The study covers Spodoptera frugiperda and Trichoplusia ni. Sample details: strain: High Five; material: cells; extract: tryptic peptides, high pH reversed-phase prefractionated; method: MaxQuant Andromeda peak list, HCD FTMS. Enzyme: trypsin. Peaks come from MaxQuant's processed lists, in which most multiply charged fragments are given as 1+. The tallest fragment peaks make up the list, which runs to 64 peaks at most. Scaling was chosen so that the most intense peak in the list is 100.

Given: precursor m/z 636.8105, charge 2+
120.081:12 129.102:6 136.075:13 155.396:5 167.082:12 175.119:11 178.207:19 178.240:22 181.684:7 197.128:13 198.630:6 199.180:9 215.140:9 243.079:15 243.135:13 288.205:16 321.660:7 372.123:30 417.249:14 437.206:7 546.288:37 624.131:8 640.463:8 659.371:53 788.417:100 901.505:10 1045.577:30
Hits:
* [-17.0265]-QMEIELEELR: 99%
Molecular formula: C54H89N13O20S
Calculated mass: 1271.6068 Da
Precursor mass error: -0.2 ppm
Cleavages seen: 8 of 9
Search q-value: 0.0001
Order not shown by the fragments: Q1-M2
Annotated peaks: 175.12 = y1 | 215.14 = EI-CO internal | 243.08 = b2 | 243.14 = EI internal | 288.21 = y2 | 372.12 = b3 | 417.25 = y3 | 546.29 = y4 | 659.37 = y5 | 788.42 = y6 | 901.51 = y7